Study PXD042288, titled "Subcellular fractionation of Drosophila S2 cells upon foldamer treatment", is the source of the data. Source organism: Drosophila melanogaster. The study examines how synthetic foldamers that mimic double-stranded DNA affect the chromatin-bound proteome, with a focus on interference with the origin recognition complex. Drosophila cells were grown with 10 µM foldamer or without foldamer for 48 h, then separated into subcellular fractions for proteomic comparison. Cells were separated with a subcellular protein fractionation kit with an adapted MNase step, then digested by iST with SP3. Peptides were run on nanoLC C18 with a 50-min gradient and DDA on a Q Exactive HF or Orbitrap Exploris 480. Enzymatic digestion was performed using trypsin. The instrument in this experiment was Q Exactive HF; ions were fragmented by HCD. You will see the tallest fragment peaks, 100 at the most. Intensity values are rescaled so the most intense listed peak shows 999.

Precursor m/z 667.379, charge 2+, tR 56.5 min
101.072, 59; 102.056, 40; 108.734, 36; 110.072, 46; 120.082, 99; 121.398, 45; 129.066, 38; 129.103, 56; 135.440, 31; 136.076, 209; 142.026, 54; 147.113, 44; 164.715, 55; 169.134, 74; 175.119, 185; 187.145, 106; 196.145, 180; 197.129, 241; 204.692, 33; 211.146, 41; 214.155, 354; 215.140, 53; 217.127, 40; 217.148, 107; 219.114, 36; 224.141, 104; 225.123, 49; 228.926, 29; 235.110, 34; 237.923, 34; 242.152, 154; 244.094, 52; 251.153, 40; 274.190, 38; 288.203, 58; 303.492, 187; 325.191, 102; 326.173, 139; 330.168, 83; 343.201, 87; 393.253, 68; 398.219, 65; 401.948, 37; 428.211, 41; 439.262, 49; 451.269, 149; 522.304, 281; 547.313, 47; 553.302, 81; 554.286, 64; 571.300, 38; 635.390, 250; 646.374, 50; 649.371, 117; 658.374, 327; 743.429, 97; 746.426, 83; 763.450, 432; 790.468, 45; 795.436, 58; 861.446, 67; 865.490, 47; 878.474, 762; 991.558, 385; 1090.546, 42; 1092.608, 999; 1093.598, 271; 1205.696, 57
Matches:
1) QLTLDQLAYIR (prob. 0.99)
Modified residues: none
Formula: C60H100N16O18
Share of listed intensity explained: 73%
Backbone bonds with an ion: 10 of 10
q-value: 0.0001
Taxon: Drosophila melanogaster
Precursor neutral mass: 1332.743 Da
Labelled peaks: 175.12 = y1, 288.20 = y2, 451.27 = y3, 522.30 = y4, 635.39 = y5, 763.45 = y6, 878.47 = y7, 991.56 = y8, 1092.61 = y9, 1205.70 = y10, 242.15 = b2, 343.20 = b3, 746.43 = y6-NH3, 861.45 = y7-NH3, 224.14 = b2-H2O, 225.12 = b2-NH3, 325.19 = b3-H2O, 326.17 = b3-NH3, 439.26 = b4-NH3, 553.30 = b5-H2O, 554.29 = b5-NH3, 795.44 = b7-NH3, 865.49 = b8-H2O, 101.07 = a1, 214.16 = a2, 658.37 = precursor-H2O++, 187.15 = internal-LT-CO, 197.13 = internal-LT-H2O, 215.14 = internal-LT, 235.11 = internal-AY, 244.09 = internal-DQ, 330.17 = internal-TLD, 136.08 = imm(Y)